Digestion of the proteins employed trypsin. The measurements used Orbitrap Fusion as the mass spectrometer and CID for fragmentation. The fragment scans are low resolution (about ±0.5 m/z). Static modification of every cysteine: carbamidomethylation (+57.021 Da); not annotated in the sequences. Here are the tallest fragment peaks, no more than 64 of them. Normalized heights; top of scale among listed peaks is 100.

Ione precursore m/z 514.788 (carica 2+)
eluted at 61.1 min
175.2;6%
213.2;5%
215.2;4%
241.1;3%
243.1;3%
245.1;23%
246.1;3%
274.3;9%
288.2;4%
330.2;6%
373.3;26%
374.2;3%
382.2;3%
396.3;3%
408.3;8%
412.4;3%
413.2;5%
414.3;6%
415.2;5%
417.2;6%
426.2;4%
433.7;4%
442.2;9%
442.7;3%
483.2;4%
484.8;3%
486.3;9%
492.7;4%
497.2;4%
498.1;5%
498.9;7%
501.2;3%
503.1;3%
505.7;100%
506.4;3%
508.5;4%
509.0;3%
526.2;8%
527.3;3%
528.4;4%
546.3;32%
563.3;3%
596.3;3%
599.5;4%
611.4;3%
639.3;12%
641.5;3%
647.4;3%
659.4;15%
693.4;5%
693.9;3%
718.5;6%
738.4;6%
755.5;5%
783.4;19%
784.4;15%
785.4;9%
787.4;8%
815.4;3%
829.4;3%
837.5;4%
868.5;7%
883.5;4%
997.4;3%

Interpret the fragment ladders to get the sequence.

The precursor sits at m/z 514.788 with charge 2+, so the neutral mass is 1027.561 Da.

y ions in order from the C-terminus, measured from water plus a proton (19.018):
y1 175.2: +156.2 = R
y2 274.3: +99.1 = V
y3 373.3: +99.0 = V
y4 486.3: +113.0 = L/I
y5 599.5: +113.2 = L/I
y7 829.4: +229.9 = a gap, perhaps D + D, or E + T, or M + V
From the final y ion to the full peptide (MH+): 199.2 = a gap, perhaps A + K/Q

The steps fix [gap 199.2][gap 229.9]LLVVR, where a mass stands for residues that they leave open. Each L may be isoleucine.

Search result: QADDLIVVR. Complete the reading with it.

The gap of 199.2 is QA, calculated 199.096.
The gap of 229.9 is DD, calculated 230.054.
Peptide mass: 1027.566 Da (calculated).

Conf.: 0.99
Interpreted peaks:
175.2	y1
274.3	y2
373.3	y3
374.2	y3 isotope
413.2	b4-NH3
486.3	y4
505.7	precursor-H2O++
526.2	b5-NH3
527.3	b5-NH3 isotope
599.5	y5
639.3	b6-NH3
738.4	b7-NH3
755.5	b7
829.4	y7
837.5	b8-NH3
883.5	y8-NH3